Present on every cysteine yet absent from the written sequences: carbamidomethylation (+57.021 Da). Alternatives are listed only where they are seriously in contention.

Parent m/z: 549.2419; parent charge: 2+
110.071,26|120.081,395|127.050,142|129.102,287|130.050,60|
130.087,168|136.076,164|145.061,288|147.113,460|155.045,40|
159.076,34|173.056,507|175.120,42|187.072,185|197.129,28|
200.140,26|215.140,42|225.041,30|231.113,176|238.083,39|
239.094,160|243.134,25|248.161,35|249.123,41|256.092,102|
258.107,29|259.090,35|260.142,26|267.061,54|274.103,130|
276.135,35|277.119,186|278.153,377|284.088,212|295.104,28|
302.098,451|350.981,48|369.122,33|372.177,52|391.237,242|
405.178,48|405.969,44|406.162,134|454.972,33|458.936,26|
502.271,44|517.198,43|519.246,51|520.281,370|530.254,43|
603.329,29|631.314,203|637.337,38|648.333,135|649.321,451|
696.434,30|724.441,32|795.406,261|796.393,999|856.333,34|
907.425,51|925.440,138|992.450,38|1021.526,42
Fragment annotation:
147.113: y1
278.153: y2
391.237: y3
520.281: y4
649.321: y5
796.393: y6
925.440: y7
173.056: b2
302.098: b3
129.102: y1-H2O
130.087: y1-NH3
260.142: y2-H2O
502.271: y4-H2O
631.314: y5-H2O
907.425: y7-H2O
155.045: b2-H2O
284.088: b3-H2O
145.061: a2
274.103: a3
159.076: GE-CO internal
187.072: GE internal
215.140: EL-CO internal
243.134: EL internal
249.123: EF-CO internal
259.090: Q[Deamidated]E internal
277.119: EF internal
372.177: Q[Deamidated]EL internal
406.162: EFQ[Deamidated] internal
519.246: FQ[Deamidated]EL internal
120.081: imm F
Ranked matches: {"DGEFQ[Deamidated]ELMK": "almost certain, 99%"}
PTMs: deamidation on Q5; Formula: C47H72N10O18S; Monoisotopic mass: 1096.4747 Da; Precursor mass error: -4.9 ppm; Bond coverage: 7 of 8; Protein: Mediator of RNA polymerase II transcription subunit 4 (MED4, Q9NPJ6); Location: 73-81; Protein's organism: Homo sapiens; Stretches of unproven order: D1-G2

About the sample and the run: The origin of the sample is Homo sapiens. The protease here was trypsin. Peptides were fragmented with HCD.